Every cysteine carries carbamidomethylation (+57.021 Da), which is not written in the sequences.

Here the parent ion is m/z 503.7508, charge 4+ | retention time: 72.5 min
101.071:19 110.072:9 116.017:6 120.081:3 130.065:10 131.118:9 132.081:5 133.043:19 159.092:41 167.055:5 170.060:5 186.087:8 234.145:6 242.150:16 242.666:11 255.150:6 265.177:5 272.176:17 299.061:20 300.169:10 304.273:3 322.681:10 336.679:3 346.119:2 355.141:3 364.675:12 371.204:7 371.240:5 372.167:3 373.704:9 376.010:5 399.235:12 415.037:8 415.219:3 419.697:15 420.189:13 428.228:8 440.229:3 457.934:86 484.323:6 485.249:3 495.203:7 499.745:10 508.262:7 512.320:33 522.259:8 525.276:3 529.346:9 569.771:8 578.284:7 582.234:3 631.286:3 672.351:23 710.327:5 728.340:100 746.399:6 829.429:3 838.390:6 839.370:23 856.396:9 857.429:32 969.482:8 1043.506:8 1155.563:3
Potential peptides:
1) LRELCGQWLQPEMHSK	99%
Elemental formula: C87H138N26O25S2
Monoisotopic mass: 2010.9768 Da
Matched intensity: 67%
Observed mass: 2010.974 Da
Peak assignments: imm. Q 101.071, imm. H 110.072, imm. C(cam) 133.043, imm. W 159.092, internal GQ 186.087, y2 234.145, internal LQ 242.150, internal WL-CO 272.176, internal WL 300.169, b5 2+ 336.679, internal CGQ 346.119, y6 2+ 364.675, y3 371.204, a3 371.240, internal GQW 372.167, b3 399.235, y7-H2O 2+ 419.697, y7-NH3 2+ 420.189, internal QWL 428.228, a4 484.323, y8 2+ 485.249, internal PEMH 495.203, b4 512.320, b8 2+ 522.259, y9-NH3 2+ 569.771, y9 2+ 578.284, internal PEMHS 582.234, y5 631.286, b5 672.351, y6-H2O 710.327, y6 728.340, y7-H2O 838.390, y7-NH3 839.370, y7 856.396, b7 857.429, y8 969.482, b8 1043.506, y9 1155.563

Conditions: The origin of the sample is Homo sapiens. Sample details: strain: U2OS; material: cells; method: Q Exactive HF. Protease used: trypsin. Which fragmentation method? HCD.